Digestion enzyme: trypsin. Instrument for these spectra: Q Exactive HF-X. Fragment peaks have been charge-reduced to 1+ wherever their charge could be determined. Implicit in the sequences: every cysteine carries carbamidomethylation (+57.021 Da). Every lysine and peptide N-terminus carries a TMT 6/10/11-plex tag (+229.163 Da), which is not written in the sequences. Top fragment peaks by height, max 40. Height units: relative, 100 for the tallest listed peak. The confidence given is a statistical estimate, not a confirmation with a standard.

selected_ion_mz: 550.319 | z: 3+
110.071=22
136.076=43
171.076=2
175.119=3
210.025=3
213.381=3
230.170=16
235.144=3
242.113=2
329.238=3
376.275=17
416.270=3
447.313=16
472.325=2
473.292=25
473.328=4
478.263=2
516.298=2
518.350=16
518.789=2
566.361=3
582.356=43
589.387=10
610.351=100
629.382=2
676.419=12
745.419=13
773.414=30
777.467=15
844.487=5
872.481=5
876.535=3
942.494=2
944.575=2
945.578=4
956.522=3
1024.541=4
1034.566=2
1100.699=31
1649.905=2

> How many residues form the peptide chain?
The peptide has 12 residues.

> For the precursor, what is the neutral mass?
The calculation (m/z − 1.00728) × 3 returns 1647.935 Da.

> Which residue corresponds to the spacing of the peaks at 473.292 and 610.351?
Difference 137.059, in line with histidine (H) (residue mass 137.059).

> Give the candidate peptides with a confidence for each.
VSGHYVTSAAAK
Confidence: firm, 99%

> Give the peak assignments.
b4 = 610.351, immonium Y = 136.076, a4 = 582.356, b5 = 773.414, b3 = 473.292, immonium H = 110.071, y1 = 376.275, y2 = 447.313, cleaved tag = 230.170, y3 = 518.350, y6 = 777.467, a5 = 745.419, y5 = 676.419, y4 = 589.387, b6 = 872.481, a6 = 844.487, y7 = 876.535, b1 = 329.238, b2 = 416.270, b7-H2O++ = 478.263

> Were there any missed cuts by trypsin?
Zero.

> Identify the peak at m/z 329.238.
That's b1 at m/z 329.238, in other words the first residue (V), charge 1+.

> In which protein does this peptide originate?
Cordon-bleu protein-like 1 (COBLL1, Q53SF7), residues 875 to 886.

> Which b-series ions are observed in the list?
b1, b2, b3, b4, b5 and b6.